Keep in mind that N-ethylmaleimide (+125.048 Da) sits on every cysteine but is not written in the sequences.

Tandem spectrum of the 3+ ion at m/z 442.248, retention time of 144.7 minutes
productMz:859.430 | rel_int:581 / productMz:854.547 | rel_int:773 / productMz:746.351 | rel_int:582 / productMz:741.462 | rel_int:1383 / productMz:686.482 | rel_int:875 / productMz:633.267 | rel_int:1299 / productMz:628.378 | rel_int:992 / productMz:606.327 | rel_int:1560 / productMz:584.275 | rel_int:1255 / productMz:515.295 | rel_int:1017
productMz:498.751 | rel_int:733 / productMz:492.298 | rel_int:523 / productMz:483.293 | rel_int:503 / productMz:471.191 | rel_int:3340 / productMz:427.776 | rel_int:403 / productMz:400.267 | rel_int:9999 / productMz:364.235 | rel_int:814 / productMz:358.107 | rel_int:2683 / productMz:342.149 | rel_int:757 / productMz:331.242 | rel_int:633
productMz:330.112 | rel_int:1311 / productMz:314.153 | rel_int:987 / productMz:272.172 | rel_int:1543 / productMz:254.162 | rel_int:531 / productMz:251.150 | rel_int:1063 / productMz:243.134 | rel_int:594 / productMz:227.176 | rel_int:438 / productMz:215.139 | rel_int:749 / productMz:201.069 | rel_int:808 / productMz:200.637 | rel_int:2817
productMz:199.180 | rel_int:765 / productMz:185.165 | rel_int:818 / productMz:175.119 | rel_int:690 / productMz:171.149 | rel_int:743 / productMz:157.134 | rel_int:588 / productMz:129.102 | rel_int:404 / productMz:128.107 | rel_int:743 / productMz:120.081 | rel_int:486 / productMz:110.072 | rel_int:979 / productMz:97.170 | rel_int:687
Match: LCELLIDPRK
Confidence: 99%
Modified residues: only the fixed ones | Organism: Drosophila melanogaster | Order taken from the database: P8-K10
Ion assignments: y1-H2O (129.102) | int. LL-CO (199.180) | y3^2 (200.637) | int. EL-CO (215.139) | int. LL (227.176) | int. EL (243.134) | int. PR (254.162) | a2 (314.153) | int. CE-CO (330.112) | b2 (342.149) | int. CE (358.107) | y3 (400.267) | y7^2 (427.776) | b3 (471.191) | y8-H2O^2 (483.293) | y8^2 (492.298) | y4 (515.295) | b4 (584.275) | y9^2 (606.327) | y5 (628.378) | y6 (741.462) | y7 (854.547)

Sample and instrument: Organism: Drosophila melanogaster. Conditions of this sample: strain: S2R+; material: cells; genotype: control knockdown (lacZ dsRNA). Enzyme used for proteolysis: trypsin. Mass spectrometer: Q Exactive Plus. Fragmentation method: HCD.